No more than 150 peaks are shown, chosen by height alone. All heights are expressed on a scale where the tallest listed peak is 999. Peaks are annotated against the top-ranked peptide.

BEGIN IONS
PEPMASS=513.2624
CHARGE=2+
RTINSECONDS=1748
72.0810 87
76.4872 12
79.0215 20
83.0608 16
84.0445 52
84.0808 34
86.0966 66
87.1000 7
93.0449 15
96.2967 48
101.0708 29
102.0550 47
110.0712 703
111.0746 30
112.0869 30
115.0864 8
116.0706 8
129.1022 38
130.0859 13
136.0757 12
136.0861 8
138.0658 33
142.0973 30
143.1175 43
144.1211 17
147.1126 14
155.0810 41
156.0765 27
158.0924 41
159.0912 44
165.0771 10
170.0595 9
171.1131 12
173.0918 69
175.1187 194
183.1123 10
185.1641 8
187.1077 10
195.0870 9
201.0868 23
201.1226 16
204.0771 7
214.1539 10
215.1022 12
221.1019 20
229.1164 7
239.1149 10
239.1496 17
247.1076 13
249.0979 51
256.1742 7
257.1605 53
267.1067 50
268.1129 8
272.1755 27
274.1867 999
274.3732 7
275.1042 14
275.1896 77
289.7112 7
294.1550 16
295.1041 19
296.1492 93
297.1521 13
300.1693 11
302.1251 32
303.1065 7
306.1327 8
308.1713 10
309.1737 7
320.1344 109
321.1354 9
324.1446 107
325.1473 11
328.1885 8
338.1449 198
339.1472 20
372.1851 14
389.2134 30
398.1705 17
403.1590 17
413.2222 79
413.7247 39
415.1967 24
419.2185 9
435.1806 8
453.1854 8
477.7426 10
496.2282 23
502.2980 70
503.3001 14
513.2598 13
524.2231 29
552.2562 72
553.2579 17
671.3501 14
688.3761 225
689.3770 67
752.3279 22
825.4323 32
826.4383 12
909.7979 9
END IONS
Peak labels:
175.1187 → y1+
274.1867 → y2+
389.2134 → y3+
502.2980 → y4+
688.3761 → y5+
825.4323 → y6+
413.2222 → y6++
477.7426 → y7++
201.0868 → b2+
338.1449 → b3+
524.2231 → b4+
752.3279 → b6+
158.0924 → y1-NH3+
256.1742 → y2-H2O+
257.1605 → y2-NH3+
372.1851 → y3-NH3+
671.3501 → y5-NH3+
320.1344 → b3-H2O+
173.0918 → a2+
496.2282 → a4+
513.2598 → precursor++
187.1077 → internal DV-CO
201.1226 → internal ID-CO
215.1022 → internal DV
229.1164 → internal ID
239.1149 → internal EH-CO
249.0979 → internal EH-H2O
267.1067 → internal EH
272.1755 → internal WI-CO
296.1492 → internal HW-CO
300.1693 → internal WI
324.1446 → internal HW
328.1885 → internal IDV
415.1967 → internal WID
453.1854 → internal EHW
552.2562 → internal HWID
72.0810 → Imm-V
84.0445 → Imm-E-H2O
86.0966 → Imm-L/I
102.0550 → Imm-E
110.0712 → Imm-H
112.0869 → Imm-R-NH3
159.0912 → Imm-W
87.1000 → Imm-L/I iso1
111.0746 → Imm-H iso1
268.1129 → internal EH iso1
275.1896 → y2+ iso1
297.1521 → internal HW-CO iso1
321.1354 → b3-H2O+ iso1
325.1473 → internal HW iso1
339.1472 → b3+ iso1
413.7247 → y6++ iso1
503.3001 → y4+ iso1
553.2579 → internal HWID iso1
689.3770 → y5+ iso1
826.4383 → y6+ iso1
Suggested sequence: AEHWIDVR - 99%
Molecular formula: C46H68N14O13 | Bonds covered: 7 of 7 | Source protein: Thiosulfate sulfurtransferase PspE (pspE, P23857) | Position in protein: 20-27 | Species: Escherichia coli | Precursor neutral mass: 1024.510 Da | Specificity: one end was not made by the enzyme | Residues the ladder does not order: none

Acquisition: Species: Escherichia coli. The proteins had been digested by trypsin. Fragment spectra were generated by HCD and measured on Q Exactive.